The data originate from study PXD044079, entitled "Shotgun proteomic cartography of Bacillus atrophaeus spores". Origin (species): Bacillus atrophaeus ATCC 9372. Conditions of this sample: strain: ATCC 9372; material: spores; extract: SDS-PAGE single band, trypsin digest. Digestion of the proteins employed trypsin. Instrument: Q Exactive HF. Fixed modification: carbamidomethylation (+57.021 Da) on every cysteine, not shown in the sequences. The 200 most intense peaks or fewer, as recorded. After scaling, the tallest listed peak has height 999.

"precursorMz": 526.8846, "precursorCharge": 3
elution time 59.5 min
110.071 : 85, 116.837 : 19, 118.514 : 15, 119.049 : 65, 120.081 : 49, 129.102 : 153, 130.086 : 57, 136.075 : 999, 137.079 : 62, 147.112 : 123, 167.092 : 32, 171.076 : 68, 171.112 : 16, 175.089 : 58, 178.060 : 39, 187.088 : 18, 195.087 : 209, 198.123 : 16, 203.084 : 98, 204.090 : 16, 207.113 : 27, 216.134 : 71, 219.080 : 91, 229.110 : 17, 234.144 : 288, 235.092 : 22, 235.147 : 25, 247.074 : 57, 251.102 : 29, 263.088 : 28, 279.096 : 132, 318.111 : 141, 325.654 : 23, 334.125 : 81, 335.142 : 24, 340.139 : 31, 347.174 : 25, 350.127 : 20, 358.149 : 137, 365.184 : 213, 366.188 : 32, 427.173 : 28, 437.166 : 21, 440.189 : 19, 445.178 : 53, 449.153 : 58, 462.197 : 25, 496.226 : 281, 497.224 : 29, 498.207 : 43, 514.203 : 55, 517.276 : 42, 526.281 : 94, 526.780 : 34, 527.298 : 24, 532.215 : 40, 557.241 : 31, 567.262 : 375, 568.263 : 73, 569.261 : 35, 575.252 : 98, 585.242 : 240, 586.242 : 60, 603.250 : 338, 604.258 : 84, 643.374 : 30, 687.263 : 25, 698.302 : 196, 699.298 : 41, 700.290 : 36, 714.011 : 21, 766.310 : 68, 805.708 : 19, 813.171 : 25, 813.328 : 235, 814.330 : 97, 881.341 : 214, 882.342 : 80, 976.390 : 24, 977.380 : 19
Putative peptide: GHYSSAYDMAMMSK
ID confidence: 0.99
Modifications: none; Calculated monoisotopic mass: 1577.6313 Da; Precursor mass error: +0.4 ppm; Intensity explained: 86%; Cleavages seen: 12 of 13; Protein's organism: Bacillus atrophaeus; Neutral mass: 1577.632 Da
Annotated peaks:
y1 +K 147.11
y2 +S 234.14
y3 +M 365.18
y4 +M 496.23
y5 +A 567.26
y6 +M 698.30
y7 +D 813.33
y8 +Y 976.39
b2 +GH 195.09
b3 +Y 358.15
b4 +S 445.18
b5 +S 532.22
b6 +A 603.25
b7 +Y 766.31
b8 +D 881.34
y1-H2O 129.10
y1-NH3 130.09
y2-H2O 216.13
y3-H2O 347.17
b3-H2O 340.14
b4-H2O 427.17
b5-H2O 514.20
b6-H2O 585.24
a2 167.09
a6 575.25
internal MA-CO 175.09
internal MA 203.08
internal MS 219.08
internal MM-CO 235.09
internal DM 247.07
internal YS 251.10
internal MM 263.09
internal YD 279.10
internal DMA 318.11
internal MAM 334.13
internal SAYD 437.17
internal DMAM 449.15
imm(H) 110.07
imm(Y) 136.08
imm(Y) M+1 137.08
y2 M+1 235.15
y3 M+1 366.19
y5 M+1 568.26
y5 M+2 569.26
b6-H2O M+1 586.24
b6 M+1 604.26
y7 M+1 814.33
b8 M+1 882.34